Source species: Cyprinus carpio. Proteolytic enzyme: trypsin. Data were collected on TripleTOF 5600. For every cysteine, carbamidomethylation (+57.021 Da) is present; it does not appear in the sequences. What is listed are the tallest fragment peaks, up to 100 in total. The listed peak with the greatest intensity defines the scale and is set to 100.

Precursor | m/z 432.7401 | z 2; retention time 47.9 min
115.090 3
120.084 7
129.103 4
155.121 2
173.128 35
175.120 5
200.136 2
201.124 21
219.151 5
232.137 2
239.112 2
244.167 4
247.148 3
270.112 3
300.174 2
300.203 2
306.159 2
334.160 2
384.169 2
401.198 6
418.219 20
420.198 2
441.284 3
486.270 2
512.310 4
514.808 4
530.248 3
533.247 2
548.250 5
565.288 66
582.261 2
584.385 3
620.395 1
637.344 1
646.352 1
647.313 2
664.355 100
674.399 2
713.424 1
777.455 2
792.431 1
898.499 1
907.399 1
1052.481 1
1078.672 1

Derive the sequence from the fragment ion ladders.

Given a precursor m/z of 432.7401 and a charge of 2+, the neutral mass equals 863.466 Da.

y series, read from the C-terminus, starting from water plus a proton (19.018):
y1 175.120: +156.102 = R
y2 232.137: +57.017 = G
y3 418.219: +186.082 = W
y4 565.288: +147.069 = F
y5 664.355: +99.067 = V
MH+ - last y ion: 200.12 = tentatively L/I + S, or T + V, order unknown

Together the steps give [gap 200.12]VFWGR, with each open stretch written as its mass.

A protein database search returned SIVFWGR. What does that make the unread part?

- SI: calculated 200.116, observed 200.12
Whole peptide: calculated 863.465 Da, measured 863.466.

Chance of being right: 0.99
Explained peaks: 175.12 y1 | 232.14 y2 | 418.22 y3 | 565.29 y4 | 664.36 y5 | 201.12 b2 | 401.20 y3-NH3 | 173.13 a2